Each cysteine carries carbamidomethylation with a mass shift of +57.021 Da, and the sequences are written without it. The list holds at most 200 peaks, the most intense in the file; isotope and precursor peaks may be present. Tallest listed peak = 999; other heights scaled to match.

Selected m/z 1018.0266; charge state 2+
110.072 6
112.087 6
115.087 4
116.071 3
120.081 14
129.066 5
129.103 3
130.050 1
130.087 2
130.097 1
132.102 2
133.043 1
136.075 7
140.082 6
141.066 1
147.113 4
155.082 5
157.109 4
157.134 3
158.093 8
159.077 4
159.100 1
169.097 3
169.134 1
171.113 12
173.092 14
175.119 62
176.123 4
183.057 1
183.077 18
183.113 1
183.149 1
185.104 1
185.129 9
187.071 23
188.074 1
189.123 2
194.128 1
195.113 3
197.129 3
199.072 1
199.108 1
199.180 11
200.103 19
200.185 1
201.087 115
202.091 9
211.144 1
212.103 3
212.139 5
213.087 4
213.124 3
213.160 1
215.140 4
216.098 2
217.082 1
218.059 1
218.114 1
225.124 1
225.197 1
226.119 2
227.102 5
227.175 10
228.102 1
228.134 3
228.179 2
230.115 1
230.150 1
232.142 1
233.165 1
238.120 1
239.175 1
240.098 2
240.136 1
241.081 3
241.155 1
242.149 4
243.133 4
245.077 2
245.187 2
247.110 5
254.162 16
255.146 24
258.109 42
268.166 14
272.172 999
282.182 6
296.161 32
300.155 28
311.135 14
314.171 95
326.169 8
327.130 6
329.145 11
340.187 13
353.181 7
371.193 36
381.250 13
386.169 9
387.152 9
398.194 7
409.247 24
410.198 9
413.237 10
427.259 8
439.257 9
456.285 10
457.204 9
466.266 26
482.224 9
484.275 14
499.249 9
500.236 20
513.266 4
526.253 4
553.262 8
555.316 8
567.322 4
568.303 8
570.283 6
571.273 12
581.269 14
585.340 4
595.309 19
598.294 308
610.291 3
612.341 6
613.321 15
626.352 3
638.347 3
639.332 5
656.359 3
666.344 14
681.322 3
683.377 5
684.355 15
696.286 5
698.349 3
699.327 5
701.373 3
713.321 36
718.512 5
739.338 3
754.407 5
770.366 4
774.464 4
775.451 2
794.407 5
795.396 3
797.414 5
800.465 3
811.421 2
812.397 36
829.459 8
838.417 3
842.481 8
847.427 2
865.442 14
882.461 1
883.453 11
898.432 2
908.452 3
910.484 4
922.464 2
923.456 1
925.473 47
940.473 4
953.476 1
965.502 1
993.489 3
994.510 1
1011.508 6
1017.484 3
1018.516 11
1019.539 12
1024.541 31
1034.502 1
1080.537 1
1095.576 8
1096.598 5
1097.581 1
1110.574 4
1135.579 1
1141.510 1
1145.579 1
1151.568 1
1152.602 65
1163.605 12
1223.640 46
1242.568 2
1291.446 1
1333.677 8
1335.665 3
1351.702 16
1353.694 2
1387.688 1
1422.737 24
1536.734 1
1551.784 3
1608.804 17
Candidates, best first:
1. EALLGEAQAGAVIVDPNDPR [0.99]
Formula: C87H143N25O31
Theoretical neutral mass: 2034.0382 Da
Error: +0.2 ppm
Matched intensity: 82%
Bond coverage: 15 of 19
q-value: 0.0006
Precursor neutral mass: 2034.039 Da
Matched peaks: 175.119 y1 +R | 272.172 y2 +P | 598.294 y5 +PND | 713.321 y6 +D | 812.397 y7 +V | 925.473 y8 +I | 1024.541 y9 +V | 1095.576 y10 +A | 1152.602 y11 +G | 1351.702 y13 +QA | 1422.737 y14 +A | 1551.784 y15 +E | 1608.804 y16 +G | 201.087 b2 +EA | 314.171 b3 +L | 427.259 b4 +L | 484.275 b5 +G | 613.321 b6 +E | 684.355 b7 +A | 883.453 b9 +QA | 940.473 b10 +G | 1011.508 b11 +A | 1110.574 b12 +V | 157.109 y1-18 | 158.093 y1-17 | 254.162 y2-18 | 255.146 y2-17 | 581.269 y5-17 | 908.452 y8-17 | 1135.579 y11-17 | 1333.677 y13-18 | 183.077 b2-18 | 296.161 b3-18 | 409.247 b4-18 | 466.266 b5-18 | 595.309 b6-18 | 666.344 b7-18 | 794.407 b8-18 | 795.396 b8-17 | 865.442 b9-18 | 922.464 b10-18 | 923.456 b10-17 | 173.092 a2 | 456.285 a5 | 656.359 a7 | 129.066 int(AG) | 157.134 int(AL-28) | 159.077 int(GE-28) | 171.113 int(LG) | 185.129 int(AL) | 187.071 int(GE) | 199.180 int(LL-28) | 200.103 int(AQ) | 212.103 int(PN) | 213.087 int(DP) | 213.160 int(VI) | 227.175 int(LL) | 228.134 int(GAV) | 240.098 int(GEA-18) | 258.109 int(GEA) | 300.155 int(LGE) | 311.135 int(EAQ-18) | 327.130 int(DPN) | 329.145 int(EAQ) | 371.193 int(LGEA) | 386.169 int(GEAQ) | 413.237 int(LLGE) | 112.087 imm(R-17) | 176.123 y1 isotope | 188.074 int(GE) isotope | 200.185 int(LL-28) isotope | 202.091 b2 isotope | 228.179 int(LL) isotope

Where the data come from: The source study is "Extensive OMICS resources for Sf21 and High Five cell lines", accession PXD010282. The study covers Spodoptera frugiperda and Trichoplusia ni. Conditions of this sample: strain: Sf21; material: cells; extract: tryptic peptides, high pH reversed-phase prefractionated; method: MaxQuant Andromeda peak list, HCD FTMS. Enzyme: trypsin. Charge deconvolution was applied to those fragments whose charge was readable.